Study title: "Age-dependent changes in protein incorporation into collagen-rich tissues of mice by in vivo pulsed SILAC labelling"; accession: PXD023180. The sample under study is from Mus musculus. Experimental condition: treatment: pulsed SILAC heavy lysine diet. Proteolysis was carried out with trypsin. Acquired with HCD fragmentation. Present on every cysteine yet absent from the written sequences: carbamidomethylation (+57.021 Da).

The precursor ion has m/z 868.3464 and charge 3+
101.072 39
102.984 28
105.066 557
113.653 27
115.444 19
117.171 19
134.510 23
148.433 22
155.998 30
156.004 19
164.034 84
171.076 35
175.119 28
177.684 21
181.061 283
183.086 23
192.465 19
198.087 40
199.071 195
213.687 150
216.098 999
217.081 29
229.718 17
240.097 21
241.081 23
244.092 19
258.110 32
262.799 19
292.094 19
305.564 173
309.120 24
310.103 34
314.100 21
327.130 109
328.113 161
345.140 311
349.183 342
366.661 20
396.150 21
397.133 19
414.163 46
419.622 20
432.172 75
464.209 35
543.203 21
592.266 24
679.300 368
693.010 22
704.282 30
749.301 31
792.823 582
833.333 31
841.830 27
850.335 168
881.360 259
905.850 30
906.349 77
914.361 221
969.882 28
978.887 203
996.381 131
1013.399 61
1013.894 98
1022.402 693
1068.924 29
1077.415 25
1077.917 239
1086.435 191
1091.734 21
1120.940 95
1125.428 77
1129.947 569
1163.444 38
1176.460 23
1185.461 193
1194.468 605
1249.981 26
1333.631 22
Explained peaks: b2 (216.098), y18^2+ (1022.402), y21^2+ (1194.468), y14^2+ (792.823), y20^2+ (1129.947), y6 (679.300), y3 (349.183), b3 (345.140), y8 (881.360), y19-17^2+ (1077.917), y16^2+ (914.361), y17^2+ (978.887), b2-17 (199.071), y21-18^2+ (1185.461), y19^2+ (1086.435), y15^2+ (850.335), b3-17 (328.113), y9 (996.381), b3-18 (327.130), y18-17^2+ (1013.894), y20-18^2+ (1120.940), y10 (1125.428), b4 (432.172), y18-18^2+ (1013.399), b4-18 (414.163), b2-18 (198.087), imm. Q (101.072), y4 (464.209), int QE (258.110), y13^2+ (749.301), y16-17^2+ (905.850), int ES (217.081), y17-18^2+ (969.882), y1 (175.119), y15-17^2+ (841.830), y22-17^2+ (1249.981), y5 (592.266), b5-17 (543.203), int QE-18 (240.097), int QD (244.092)
What it could be:
1. SQESQSEQDSRSEEDSDSQDSSR (very high)
Chemical formula: C95H151N33O53
Matched intensity: 78%
Bond coverage: 17 of 22
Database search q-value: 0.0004
Neutral mass: 2602.017 Da
Residues the ladder does not order: S1-Q2, R11-E13, S16-D17